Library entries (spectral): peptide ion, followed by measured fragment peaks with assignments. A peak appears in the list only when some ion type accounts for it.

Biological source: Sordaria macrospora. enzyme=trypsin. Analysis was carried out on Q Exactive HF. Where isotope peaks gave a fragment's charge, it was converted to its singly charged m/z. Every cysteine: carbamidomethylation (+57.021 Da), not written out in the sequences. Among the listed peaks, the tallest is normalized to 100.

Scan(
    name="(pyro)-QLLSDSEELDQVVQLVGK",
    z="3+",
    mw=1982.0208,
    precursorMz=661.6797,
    ms2=[(643.4153,100,"y6"),(204.1344,55,"y2"),(985.5731,44,"y9"),(742.4825,41,"y7"),(338.2072,34,"b3"),(544.3461,33,"y5"),(416.2866,29,"y4"),(303.2026,27,"y3"),(341.2178,21,"int VQL"),(870.5419,21,"y8"),(346.1235,20,"int SEE"),(1098.6591,19,"y10"),(527.3207,17,"y5-NH3"),(425.2384,16,"b4"),(197.1290,16,"a2"),(228.1348,14,"int QV"),(244.0934,13,"int DQ"),(440.2868,13,"int VVQL"),(217.0819,12,"int SE"),(310.2106,10,"a3"),(853.5199,9,"y8-NH3"),(461.1498,9,"int DSEE"),(738.3323,9,"b7-H2O"),(201.1234,9,"int LS"),(225.1231,8,"b2"),(203.0658,8,"int SD"),(327.2018,8,"int QVV"),(259.0929,8,"int EE"),(186.1232,7,"y2-H2O"),(867.3717,7,"b8-H2O")]
)
Confidence: 0.99